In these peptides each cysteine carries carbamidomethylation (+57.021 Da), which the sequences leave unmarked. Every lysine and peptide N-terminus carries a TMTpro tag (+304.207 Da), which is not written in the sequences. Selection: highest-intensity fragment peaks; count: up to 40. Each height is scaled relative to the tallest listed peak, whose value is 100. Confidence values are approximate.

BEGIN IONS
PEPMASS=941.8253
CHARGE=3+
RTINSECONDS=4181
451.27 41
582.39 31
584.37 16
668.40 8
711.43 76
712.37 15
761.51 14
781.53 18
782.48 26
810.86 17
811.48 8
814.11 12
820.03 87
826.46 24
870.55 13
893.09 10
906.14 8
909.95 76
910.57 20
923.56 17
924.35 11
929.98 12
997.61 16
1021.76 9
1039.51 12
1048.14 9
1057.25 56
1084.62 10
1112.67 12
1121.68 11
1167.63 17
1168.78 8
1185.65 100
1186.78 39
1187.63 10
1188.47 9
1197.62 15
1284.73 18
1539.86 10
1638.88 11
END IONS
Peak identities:
451.27 y1
582.39 y2
711.43 y3
782.48 y4
910.57 y5
1039.51 y6
1197.62 y8
1284.73 y9
1638.88 y13
820.03 y13++
870.55 y14++
668.40 b3
781.53 b4
997.61 b6
1084.62 b7
1185.65 b8
1539.86 b12
814.11 b13++
893.09 b15++
1021.76 b17++
1057.25 b18++
1121.68 b19++
1167.63 b8-H2O
761.51 b12-H2O++
1048.14 b18-H2O++
1112.67 b19-H2O++
712.37 y3 isotope
1168.78 b8-H2O isotope
1186.78 b8 isotope
Best match: YSILSESTPGSLSGTEQAEMK (prob. 0.99)
Modified residues: only the fixed ones | Formula: C109[13C]14H201N25[15N]4O43S | Error: +1.3 ppm | Intensity explained: 78% | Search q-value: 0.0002 | Species: Homo sapiens | Precursor neutral mass: 2822.454 Da

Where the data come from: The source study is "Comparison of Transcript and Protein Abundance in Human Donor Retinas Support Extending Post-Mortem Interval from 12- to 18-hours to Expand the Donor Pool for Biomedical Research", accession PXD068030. Organism of origin: Homo sapiens. The proteins had been digested by trypsin. The mass spectrometer used was Orbitrap Eclipse, with CID as the fragmentation method. Fragment masses are of low resolution, good to about 0.5 m/z.